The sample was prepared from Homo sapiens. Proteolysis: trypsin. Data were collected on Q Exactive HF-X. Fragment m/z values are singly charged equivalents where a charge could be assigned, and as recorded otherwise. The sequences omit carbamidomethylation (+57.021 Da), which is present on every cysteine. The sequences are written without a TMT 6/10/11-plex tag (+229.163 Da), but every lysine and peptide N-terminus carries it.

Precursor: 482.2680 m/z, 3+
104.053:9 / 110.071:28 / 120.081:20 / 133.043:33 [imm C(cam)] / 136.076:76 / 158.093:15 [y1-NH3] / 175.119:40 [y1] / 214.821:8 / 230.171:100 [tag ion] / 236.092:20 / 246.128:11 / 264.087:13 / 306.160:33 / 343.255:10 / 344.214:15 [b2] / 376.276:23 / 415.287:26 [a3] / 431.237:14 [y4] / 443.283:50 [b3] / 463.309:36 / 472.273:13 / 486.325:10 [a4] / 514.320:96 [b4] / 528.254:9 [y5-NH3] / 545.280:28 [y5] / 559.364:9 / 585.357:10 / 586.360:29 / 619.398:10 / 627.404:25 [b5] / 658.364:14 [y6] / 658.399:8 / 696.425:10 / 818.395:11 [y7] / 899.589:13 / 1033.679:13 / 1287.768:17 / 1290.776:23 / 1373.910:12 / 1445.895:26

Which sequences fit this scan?
GGVALCLNAQGR (0.99)

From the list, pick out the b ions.
b2, b3, b4 and b5.

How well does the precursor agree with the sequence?
The error is +0.2 ppm, given a calculated m/z of 482.2679.

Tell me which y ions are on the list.
y1, y4, y5, y6 and y7.